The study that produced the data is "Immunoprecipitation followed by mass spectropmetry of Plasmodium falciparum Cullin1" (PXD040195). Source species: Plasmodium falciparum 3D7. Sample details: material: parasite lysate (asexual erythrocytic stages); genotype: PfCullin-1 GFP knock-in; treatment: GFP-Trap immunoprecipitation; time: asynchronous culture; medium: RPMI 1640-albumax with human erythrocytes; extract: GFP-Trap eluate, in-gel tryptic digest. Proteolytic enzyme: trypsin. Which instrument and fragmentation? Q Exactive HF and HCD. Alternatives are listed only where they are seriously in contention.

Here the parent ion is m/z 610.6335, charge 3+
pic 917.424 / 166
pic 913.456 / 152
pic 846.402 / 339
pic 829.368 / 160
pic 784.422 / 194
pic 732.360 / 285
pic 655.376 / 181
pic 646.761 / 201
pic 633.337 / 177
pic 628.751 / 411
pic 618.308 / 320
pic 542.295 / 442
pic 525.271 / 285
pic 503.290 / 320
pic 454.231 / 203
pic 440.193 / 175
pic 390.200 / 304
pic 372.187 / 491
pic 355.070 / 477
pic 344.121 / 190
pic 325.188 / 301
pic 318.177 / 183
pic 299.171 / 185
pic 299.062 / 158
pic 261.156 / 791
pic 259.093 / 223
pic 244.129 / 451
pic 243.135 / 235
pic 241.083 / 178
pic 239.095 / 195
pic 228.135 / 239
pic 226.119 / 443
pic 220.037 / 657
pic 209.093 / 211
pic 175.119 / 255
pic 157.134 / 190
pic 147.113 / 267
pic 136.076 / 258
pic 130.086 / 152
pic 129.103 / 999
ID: DKVQALEEANNDLENK
Estimated confidence: confident
Modifications: none
Molecular formula: C75H124N22O31
Error: -0.9 ppm
Bonds covered: 12 of 15
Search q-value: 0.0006
Species: Homo sapiens
Precursor neutral mass: 1828.879 Da
Cleavage: one end was not made by the enzyme
Residues the ladder does not order: D1-K2, V3-A5
Interpreted peaks:
pic 917.424 / 166 = y8
pic 913.456 / 152 = b8
pic 846.402 / 339 = y7
pic 829.368 / 160 = y7-NH3
pic 784.422 / 194 = b7
pic 732.360 / 285 = y6
pic 655.376 / 181 = b6
pic 646.761 / 201 = ?
pic 633.337 / 177 = ?
pic 628.751 / 411 = ?
pic 618.308 / 320 = y5
pic 542.295 / 442 = b5
pic 525.271 / 285 = b5-NH3
pic 503.290 / 320 = y4
pic 454.231 / 203 = b4-NH3
pic 440.193 / 175 = ?
pic 390.200 / 304 = y3
pic 372.187 / 491 = y3-H2O
pic 355.070 / 477 = ?
pic 344.121 / 190 = int NND
pic 325.188 / 301 = b3-H2O
pic 318.177 / 183 = ?
pic 299.171 / 185 = int VQA
pic 299.062 / 158 = ?
pic 261.156 / 791 = y2
pic 259.093 / 223 = int EE
pic 244.129 / 451 = b2
pic 243.135 / 235 = int LE
pic 241.083 / 178 = int EE-H2O
pic 239.095 / 195 = ?
pic 228.135 / 239 = int VQ
pic 226.119 / 443 = b2-H2O
pic 220.037 / 657 = ?
pic 209.093 / 211 = ?
pic 175.119 / 255 = ?
pic 157.134 / 190 = ?
pic 147.113 / 267 = y1
pic 136.076 / 258 = ?
pic 130.086 / 152 = y1-NH3
pic 129.103 / 999 = y1-H2O